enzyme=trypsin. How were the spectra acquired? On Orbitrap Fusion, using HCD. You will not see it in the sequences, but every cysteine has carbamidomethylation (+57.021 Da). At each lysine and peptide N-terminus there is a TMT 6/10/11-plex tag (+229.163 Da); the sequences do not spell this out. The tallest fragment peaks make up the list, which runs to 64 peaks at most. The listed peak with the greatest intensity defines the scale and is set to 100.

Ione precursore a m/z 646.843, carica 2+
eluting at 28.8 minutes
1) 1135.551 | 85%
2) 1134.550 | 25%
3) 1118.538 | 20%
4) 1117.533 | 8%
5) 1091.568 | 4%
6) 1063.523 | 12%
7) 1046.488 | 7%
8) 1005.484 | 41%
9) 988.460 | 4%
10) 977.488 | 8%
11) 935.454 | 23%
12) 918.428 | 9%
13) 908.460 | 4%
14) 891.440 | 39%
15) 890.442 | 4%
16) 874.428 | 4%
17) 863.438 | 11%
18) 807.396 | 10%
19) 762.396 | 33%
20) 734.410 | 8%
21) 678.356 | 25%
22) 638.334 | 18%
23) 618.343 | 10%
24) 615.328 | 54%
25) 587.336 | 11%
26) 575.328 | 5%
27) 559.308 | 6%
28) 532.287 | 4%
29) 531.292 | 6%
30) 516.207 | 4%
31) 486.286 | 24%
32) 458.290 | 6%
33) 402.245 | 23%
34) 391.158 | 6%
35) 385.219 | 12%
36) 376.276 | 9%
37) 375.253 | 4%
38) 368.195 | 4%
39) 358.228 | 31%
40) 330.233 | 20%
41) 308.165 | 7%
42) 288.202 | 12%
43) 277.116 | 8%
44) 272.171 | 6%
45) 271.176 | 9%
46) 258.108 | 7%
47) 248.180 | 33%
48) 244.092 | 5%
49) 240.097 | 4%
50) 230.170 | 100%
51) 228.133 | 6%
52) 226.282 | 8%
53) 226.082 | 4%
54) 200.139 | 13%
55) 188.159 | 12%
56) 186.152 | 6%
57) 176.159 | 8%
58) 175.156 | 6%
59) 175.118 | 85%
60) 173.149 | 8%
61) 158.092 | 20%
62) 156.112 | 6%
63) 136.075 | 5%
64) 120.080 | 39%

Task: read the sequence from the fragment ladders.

Precursor: m/z 646.843; charge: 2+; neutral mass: 1291.671 Da.

The y-ion series, read from the C-terminus, with a start of 19.018 (water plus a proton):
y1 175.118: +156.100 = R
y2 288.202: +113.084 = L/I
y3 402.245: +114.043 = N
y4 531.292: +129.047 = E
y5 678.356: +147.064 = F
y6 807.396: +129.040 = E
y7 935.454: +128.058 = Q
From the final y ion to the full peptide (MH+): 357.22 = Q with the terminal +229.16

b ions read from the N-terminal end; the starting point is a proton (1.007):
b1 358.228: +357.221 = Q with the terminal +229.16
b2 486.286: +128.058 = Q
b3 615.328: +129.042 = E
b4 762.396: +147.068 = F
b5 891.440: +129.044 = E
b6 1005.484: +114.044 = N
Taking water and the last b ion from MH+ leaves 269.18 = a gap (could be L/I + R, in either order)

Match = QQEFENIR, mass (calc.) = 1291.672 Da. The masses do not tell L from I, so that choice is not read from the ladders.

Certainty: 0.99
Fragment assignments: [(120.08, "imm(F)"), (158.09, "y1-17"), (175.12, "y1"), (200.14, "internal-NI-28"), (226.08, "internal-EN-18"), (228.13, "internal-NI"), (230.17, "cleaved tag"), (240.10, "internal-QE-18"), (244.09, "internal-EN"), (258.11, "internal-QE"), (271.18, "y2-17"), (277.12, "internal-EF"), (288.20, "y2"), (330.23, "a1"), (358.23, "b1"), (385.22, "y3-17"), (391.16, "internal-FEN"), (402.25, "y3"), (458.29, "a2"), (486.29, "b2"), (531.29, "y4"), (587.34, "a3"), (615.33, "b3"), (638.33, "precursor-17^2"), (678.36, "y5"), (762.40, "b4"), (807.40, "y6"), (863.44, "a5"), (891.44, "b5"), (918.43, "y7-17"), (935.45, "y7"), (977.49, "a6"), (988.46, "b6-17"), (1005.48, "b6")]